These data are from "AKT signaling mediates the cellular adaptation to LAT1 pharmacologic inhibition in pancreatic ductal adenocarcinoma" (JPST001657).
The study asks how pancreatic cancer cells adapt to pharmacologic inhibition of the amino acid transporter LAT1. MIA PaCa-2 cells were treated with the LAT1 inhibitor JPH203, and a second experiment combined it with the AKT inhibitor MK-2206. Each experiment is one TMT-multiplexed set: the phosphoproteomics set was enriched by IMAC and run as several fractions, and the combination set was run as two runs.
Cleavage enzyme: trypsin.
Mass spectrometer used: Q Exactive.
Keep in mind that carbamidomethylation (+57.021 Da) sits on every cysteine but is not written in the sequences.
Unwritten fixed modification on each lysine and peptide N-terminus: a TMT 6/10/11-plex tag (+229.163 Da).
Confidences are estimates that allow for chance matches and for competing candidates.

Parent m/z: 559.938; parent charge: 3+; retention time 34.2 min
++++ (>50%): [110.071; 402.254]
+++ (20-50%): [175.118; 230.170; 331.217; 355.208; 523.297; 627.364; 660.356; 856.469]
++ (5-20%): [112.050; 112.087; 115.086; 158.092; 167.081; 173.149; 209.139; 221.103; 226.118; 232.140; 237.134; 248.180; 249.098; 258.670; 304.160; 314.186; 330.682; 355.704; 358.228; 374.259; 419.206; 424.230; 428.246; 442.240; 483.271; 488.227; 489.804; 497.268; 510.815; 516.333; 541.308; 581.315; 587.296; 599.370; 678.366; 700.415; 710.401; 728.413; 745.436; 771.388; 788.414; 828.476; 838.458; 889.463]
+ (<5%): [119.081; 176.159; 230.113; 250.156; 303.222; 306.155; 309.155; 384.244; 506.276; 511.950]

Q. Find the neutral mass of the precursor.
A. Taking the proton mass 1.00728 off the m/z and then multiplying by 3 gives 1676.792 Da.

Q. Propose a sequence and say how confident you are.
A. TAPQTQHVS(+79.97)PM(+15.99)R
Estimated confidence: almost certain
Close rivals: none found

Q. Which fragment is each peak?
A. y1 at 175.12; y3 at 419.21; b1 at 331.22; b2 at 402.25; b4 at 627.36; b5 at 728.41; b6 at 856.47; b7^2 at 497.27; y1-17 at 158.09; y3-64 at 355.21; y4-98 at 488.23; y5-98 at 587.30; b2-18 at 384.24; b5-18 at 710.40; b6-18 at 838.46; b9-98^2 at 581.32; a1 at 303.22; a2 at 374.26; a4 at 599.37; a5 at 700.42; a6 at 828.48; HV-28 internal at 209.14; PQ internal at 226.12; QT internal at 230.11; HV internal at 237.13; immonium H at 110.07; immonium R-17 at 112.09; intact tag at 230.17

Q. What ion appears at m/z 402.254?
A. m/z 402.254 represents b2, namely the first 2 residues (TA), charge 1+.